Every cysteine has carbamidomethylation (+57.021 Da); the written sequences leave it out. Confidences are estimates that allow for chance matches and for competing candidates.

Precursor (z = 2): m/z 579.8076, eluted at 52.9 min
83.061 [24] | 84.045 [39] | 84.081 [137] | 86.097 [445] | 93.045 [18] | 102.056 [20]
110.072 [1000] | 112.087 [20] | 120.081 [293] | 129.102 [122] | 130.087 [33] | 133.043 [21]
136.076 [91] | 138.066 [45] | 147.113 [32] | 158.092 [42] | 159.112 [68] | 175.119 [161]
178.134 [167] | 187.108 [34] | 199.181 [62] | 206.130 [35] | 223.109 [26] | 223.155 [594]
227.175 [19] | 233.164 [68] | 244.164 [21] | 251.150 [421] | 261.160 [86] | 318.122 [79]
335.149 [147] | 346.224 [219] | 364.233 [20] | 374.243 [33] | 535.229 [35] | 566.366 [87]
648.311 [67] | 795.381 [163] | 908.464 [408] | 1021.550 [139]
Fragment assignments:
* 175.12 = y1 +R
* 335.15 = y2 +C
* 535.23 = y4 +AE
* 648.31 = y5 +L
* 795.38 = y6 +F
* 908.46 = y7 +L
* 1021.55 = y8 +L
* 251.15 = b2 +HL
* 364.23 = b3 +L
* 158.09 = y1-NH3
* 318.12 = y2-NH3
* 346.22 = b3-H2O
* 223.16 = a2
* 199.18 = LL-CO internal
* 227.18 = LL internal
* 233.16 = LF-CO internal
* 261.16 = LF internal
* 374.24 = LLF internal
* 84.05 = E-H2O immonium
* 86.10 = L/I immonium
* 102.06 = E immonium
* 110.07 = H immonium
* 112.09 = R-NH3 immonium
* 120.08 = F immonium
* 133.04 = C(cam) immonium
Likeliest peptide: HLLFLAECR, probability 99%
Formula: C52H83N15O13S
Calculated monoisotopic mass: 1157.6015 Da
Precursor error: -0.8 ppm
Bond coverage: 7 of 8
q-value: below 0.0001
Order taken from the database: A6-E7

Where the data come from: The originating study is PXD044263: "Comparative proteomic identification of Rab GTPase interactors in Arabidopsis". Sample organism: Arabidopsis thaliana. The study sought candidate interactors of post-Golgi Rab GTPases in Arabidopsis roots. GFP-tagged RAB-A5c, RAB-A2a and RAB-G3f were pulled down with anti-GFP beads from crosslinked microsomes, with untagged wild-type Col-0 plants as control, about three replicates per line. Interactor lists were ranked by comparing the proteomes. Sample conditions: strain: Col-0; material: roots; treatment: naphthyl acetic acid; dose: 5 µM; time: 3 days after treatment (17 days growth); medium: 0.3x Murashige and Skoog, 1% sucrose, liquid; extract: anti-GFP co-immunoprecipitation of crosslinked microsomes. The protein sample was treated with trypsin for digestion. Instrument: Q Exactive.